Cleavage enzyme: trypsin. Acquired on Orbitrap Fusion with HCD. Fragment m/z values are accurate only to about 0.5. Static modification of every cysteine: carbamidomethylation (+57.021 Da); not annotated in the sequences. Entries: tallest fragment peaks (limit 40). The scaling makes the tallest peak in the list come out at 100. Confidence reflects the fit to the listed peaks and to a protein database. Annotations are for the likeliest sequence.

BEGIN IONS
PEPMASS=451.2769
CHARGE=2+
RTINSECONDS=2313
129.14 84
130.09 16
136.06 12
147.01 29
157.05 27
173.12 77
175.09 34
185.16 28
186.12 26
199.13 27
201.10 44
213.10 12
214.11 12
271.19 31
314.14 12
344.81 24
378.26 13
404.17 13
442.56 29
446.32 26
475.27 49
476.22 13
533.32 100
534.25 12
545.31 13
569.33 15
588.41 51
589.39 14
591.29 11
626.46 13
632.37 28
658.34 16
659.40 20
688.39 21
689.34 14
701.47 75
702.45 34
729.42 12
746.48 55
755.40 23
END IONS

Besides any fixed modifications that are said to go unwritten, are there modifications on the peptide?
The answer is no.

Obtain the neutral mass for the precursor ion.
Taking the proton mass 1.00728 off the m/z and then multiplying by 2 gives 900.539 Da.

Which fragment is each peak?
y1 +R	175.09
y4 +TGA	404.17
y5 +A	475.27
y6 +L	588.41
y7 +I	701.47
b2 +TV	201.10
b3 +I	314.14
y1-H2O	157.05
a2	173.12
precursor-H2O++	442.56
y5 13C	476.22
y6 13C	589.39
y7 13C	702.45

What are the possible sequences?
#1 TVILATGAR, 0.99

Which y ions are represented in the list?
y1, y4, y5, y6 and y7.

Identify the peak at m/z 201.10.
At m/z 201.10: b2, corresponding to the first 2 residues (TV), charge 1+.

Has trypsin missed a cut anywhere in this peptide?
None.